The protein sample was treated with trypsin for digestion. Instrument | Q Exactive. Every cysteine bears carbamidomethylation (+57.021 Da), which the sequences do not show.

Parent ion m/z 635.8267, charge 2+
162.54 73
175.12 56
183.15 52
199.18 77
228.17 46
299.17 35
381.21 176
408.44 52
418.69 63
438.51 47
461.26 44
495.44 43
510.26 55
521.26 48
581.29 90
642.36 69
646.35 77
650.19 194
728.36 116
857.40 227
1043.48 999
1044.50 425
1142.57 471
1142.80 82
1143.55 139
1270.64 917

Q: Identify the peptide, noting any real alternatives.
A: KVWEFAESFK - 0.99

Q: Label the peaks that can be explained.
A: 1043.48 (y8) | 1270.64 (precursor) | 857.40 (y7) | 381.21 (y3) | 728.36 (y6) | 581.29 (y5) | 510.26 (y4) | 228.17 (b2)

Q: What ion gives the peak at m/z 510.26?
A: You are looking at y4 at m/z 510.26, which corresponds to the last 4 residues (ESFK), charge 1+.

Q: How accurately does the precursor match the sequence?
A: Computed m/z 635.8270, giving -0.4 ppm error.

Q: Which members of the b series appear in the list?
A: b2.